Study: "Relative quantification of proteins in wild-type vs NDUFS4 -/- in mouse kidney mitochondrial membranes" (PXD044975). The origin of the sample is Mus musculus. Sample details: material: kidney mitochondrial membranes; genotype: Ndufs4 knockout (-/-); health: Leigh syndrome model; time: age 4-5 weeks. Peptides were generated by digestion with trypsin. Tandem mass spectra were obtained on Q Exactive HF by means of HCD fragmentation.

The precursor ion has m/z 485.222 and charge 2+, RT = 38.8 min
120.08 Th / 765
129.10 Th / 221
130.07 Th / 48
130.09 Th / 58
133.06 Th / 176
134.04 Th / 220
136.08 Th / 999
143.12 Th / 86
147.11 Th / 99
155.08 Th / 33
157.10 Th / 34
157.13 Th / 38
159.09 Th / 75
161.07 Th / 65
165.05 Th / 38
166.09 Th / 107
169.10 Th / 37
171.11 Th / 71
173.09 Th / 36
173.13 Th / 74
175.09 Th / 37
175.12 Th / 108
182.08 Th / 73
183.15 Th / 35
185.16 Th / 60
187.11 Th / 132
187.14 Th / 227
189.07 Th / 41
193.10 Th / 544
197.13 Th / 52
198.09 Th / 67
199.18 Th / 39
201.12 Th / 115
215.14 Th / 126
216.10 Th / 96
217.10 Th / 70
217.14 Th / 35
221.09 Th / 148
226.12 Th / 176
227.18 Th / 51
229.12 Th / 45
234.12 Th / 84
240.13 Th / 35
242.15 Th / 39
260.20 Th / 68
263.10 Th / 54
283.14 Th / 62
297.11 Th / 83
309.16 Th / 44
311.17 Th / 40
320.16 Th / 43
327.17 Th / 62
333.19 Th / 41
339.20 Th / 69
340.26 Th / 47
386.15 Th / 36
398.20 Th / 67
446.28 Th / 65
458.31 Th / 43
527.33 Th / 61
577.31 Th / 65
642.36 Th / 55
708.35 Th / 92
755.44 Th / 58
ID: unknown
Measured neutral mass: 968.429 Da